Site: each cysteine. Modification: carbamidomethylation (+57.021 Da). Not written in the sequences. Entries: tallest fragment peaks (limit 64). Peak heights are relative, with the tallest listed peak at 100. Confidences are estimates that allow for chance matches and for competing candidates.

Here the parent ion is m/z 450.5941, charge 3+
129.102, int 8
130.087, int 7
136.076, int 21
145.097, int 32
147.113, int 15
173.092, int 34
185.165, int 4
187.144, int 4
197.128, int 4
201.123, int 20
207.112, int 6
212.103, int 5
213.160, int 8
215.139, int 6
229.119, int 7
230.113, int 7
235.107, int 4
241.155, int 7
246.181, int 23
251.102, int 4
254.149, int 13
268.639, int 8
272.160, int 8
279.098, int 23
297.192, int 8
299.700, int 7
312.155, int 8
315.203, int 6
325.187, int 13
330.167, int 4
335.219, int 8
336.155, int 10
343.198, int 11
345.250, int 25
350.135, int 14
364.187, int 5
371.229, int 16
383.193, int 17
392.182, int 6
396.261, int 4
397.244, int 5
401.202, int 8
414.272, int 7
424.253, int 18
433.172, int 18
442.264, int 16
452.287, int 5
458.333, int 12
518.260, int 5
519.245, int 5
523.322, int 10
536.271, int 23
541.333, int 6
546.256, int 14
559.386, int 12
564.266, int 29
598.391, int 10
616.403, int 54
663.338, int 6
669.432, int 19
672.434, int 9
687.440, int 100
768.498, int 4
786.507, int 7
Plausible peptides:
1. TAYDIVAGTIVVK, probability 0.99
Elemental formula: C62H104N14O19; Mass error: +0.2 ppm; Source protein: Protein FAM8A1 (FAM8A1, Q9UBU6); Location: 396-408; Stretches of unproven order: T1-A2, D4-I5
Assignments:
| m/z | ion |
|---|---|
| 129.102 | y1-H2O |
| 130.087 | y1-NH3 |
| 136.076 | Imm-Y |
| 145.097 | a2 |
| 147.113 | y1 |
| 173.092 | b2 |
| 185.165 | int(IV-CO) |
| 187.144 | int(TI-CO) |
| 197.128 | int(TI-H2O) |
| 201.123 | int(DI-CO) |
| 207.112 | int(AY-CO) |
| 212.103 | int(AGT-H2O) |
| 213.160 | int(IV) |
| 215.139 | int(TI) |
| 229.119 | int(DI) |
| 230.113 | int(AGT) |
| 235.107 | int(AY) |
| 246.181 | y2 |
| 251.102 | int(YD-CO) |
| 254.149 | int(GTI-H2O) |
| 272.160 | int(GTI) |
| 279.098 | int(YD) |
| 299.700 | y6-H2O(2+) |
| 335.219 | y7-H2O(2+) |
| 336.155 | b3 |
| 343.198 | int(AGTI) |
| 345.250 | y3 |
| 350.135 | int(AYD) |
| 371.229 | int(GTIV) |
| 392.182 | int(YDI) |
| 433.172 | b4-H2O |
| 458.333 | y4 |
| 536.271 | a5 |
| 546.256 | b5-H2O |
| 559.386 | y5 |
| 564.266 | b5 |
| 598.391 | y6-H2O |
| 616.403 | y6 |
| 663.338 | b6 |
| 669.432 | y7-H2O |
| 687.440 | y7 |
| 768.498 | y8-H2O |
| 786.507 | y8 |

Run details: The sample was sourced from Homo sapiens. Cleaved with trypsin. Fragmentation used: HCD.